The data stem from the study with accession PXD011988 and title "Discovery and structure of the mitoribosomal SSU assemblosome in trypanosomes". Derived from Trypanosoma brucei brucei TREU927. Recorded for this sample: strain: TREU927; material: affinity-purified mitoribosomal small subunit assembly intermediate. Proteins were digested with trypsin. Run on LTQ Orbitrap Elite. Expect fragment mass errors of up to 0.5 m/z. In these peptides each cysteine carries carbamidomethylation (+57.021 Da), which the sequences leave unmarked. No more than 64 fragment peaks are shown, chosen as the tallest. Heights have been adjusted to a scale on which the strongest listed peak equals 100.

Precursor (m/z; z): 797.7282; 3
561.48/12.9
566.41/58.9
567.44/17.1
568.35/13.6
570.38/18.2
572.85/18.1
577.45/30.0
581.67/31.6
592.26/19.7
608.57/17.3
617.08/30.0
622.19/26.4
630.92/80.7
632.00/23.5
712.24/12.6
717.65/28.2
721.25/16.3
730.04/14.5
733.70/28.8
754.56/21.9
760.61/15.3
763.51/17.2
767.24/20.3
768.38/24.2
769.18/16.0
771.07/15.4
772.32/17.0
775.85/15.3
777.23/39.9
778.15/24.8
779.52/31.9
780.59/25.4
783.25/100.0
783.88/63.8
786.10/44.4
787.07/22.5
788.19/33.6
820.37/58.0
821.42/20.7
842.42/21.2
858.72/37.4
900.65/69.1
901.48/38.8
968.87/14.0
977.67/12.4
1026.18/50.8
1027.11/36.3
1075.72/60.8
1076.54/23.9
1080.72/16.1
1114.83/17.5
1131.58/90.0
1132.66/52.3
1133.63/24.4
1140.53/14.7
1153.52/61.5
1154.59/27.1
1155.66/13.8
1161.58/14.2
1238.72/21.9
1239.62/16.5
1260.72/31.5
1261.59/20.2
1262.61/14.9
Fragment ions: no ion series assigned
Proposed peptide: unassigned